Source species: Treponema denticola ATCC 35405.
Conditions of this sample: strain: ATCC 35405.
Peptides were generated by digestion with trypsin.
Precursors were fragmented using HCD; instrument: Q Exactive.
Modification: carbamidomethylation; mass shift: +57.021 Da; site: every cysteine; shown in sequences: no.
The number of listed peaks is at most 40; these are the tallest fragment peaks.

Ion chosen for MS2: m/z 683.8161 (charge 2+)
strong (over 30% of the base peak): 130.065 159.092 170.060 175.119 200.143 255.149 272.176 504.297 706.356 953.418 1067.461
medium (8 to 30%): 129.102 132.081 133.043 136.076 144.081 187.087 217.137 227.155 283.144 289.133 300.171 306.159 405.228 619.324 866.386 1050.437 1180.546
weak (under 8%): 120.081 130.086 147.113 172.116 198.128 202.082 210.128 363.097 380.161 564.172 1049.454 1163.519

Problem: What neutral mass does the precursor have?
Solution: Mass (neutral) 1365.618 Da, computed as (m/z − 1.00728) × 2.

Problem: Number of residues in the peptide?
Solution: 11 residues long.

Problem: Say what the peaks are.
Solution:
133.043  C(cam) immonium
159.092  W immonium
175.119  y(1)
202.082  int NS
272.176  a(2)
289.133  y(2)-NH3
300.171  b(2)
306.159  y(2)
363.097  int CSD
405.228  y(3)
504.297  y(4)
619.324  y(5)
706.356  y(6)
866.386  y(7)
953.418  y(8)
1049.454  y(9)-H2O
1050.437  y(9)-NH3
1067.461  y(9)
1163.519  y(10)-NH3
1180.546  y(10)

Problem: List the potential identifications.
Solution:
* WLNSCSDVVMR 99%

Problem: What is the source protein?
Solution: Sodium/dicarboxylate symporter family protein (TDE_0130, Q73RF9), residues 215 to 225.

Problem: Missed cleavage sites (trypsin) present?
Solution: Zero missed sites.

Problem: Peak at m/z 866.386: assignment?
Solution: Ion y(7) is the peak at m/z 866.386: the last 7 residues (CSDVVMR), charge 1+.

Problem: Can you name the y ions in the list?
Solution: y1, y2, y3, y4, y5, y6, y7, y8, y9 and y10.